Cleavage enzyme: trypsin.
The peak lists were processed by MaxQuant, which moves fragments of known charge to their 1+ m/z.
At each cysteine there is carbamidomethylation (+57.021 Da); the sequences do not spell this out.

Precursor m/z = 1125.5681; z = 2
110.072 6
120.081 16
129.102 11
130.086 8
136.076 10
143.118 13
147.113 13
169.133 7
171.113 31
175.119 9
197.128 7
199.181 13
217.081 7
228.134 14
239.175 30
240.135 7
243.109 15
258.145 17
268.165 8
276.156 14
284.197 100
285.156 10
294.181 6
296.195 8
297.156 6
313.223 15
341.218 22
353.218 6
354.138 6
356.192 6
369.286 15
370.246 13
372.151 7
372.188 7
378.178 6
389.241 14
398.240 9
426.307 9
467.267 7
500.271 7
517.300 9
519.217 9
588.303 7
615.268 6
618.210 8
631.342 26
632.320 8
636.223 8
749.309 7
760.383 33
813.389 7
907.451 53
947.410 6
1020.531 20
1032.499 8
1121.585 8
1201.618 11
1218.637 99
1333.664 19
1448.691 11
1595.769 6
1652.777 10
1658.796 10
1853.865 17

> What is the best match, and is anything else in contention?
1. IGIIGGSGFDDPTLFENQIEK 99%

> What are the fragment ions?
b3 (284.197) | y10 (1218.637) | y7 (907.451) | y6 (760.383) | b2 (171.113) | y5 (631.342) | internal GIIG (341.218) | y8 (1020.531) | y11 (1333.664) | y2-H2O (258.145) | y17 (1853.865) | Imm-F (120.081) | internal NQ (243.109) | y3 (389.241) | y2 (276.156) | internal IGG (228.134) | y1 (147.113) | a2 (143.118) | y1-H2O (129.102) | y10-NH3 (1201.618) | y12 (1448.691) | y14 (1652.777) | internal FENQ (519.217) | y4 (517.300) | y1-NH3 (130.086) | b11 (1032.499) | y9 (1121.585) | internal ENQ (372.151) | y4-NH3 (500.271) | internal PTLFE (588.303) | y13 (1595.769) | internal NQI (356.192)

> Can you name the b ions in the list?
b2, b3 and b11.

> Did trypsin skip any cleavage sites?
Zero missed sites.

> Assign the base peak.
m/z 284.197 corresponds to b3, i.e. the first 3 residues (IGI), charge 1+.

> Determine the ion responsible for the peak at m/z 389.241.
The ion at m/z 389.241 is y3, corresponding to the last 3 residues (IEK), charge 1+.